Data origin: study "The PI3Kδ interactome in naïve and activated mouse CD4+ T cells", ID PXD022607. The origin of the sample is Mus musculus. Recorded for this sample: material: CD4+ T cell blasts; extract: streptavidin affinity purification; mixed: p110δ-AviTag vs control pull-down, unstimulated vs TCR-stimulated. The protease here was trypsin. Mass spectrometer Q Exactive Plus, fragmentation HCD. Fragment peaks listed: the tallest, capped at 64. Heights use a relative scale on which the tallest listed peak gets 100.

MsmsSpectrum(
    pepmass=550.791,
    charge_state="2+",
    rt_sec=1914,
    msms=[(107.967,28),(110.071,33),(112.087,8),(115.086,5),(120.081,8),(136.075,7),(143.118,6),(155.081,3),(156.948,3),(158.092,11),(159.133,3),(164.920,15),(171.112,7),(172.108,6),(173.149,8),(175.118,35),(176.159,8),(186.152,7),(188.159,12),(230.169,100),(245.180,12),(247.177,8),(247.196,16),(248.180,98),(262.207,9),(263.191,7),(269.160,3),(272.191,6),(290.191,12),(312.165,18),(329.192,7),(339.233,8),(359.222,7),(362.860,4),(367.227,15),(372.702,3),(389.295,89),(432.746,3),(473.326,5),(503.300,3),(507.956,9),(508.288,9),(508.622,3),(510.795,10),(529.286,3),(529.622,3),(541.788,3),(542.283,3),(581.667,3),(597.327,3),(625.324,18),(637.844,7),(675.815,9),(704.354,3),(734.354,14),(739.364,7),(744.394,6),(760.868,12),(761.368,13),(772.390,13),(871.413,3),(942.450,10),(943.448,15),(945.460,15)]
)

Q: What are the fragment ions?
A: y1 at 175.118; y3 at 329.192; y7 at 734.354; b1 at 367.227; b4 at 625.324; b5 at 772.390; y1-NH3 at 158.092; y3-NH3 at 312.165; a1 at 339.233; a4 at 597.327; a5 at 744.394; precursor-H2O^2+ at 541.788; precursor-NH3^2+ at 542.283; Imm-H at 110.071; Imm-R-NH3 at 112.087; Imm-F at 120.081; tag ion at 230.169

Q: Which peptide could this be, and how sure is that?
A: {"[TMT6plex]-HSGNFPGR": "85%"}

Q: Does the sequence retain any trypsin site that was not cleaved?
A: Missed sites: 0.

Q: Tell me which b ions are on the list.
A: b1, b4 and b5.

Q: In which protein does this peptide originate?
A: RNA binding motif protein 6 (Rbm6, S4R1W5), residues 43 to 50.

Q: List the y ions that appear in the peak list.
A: y1, y3 and y7.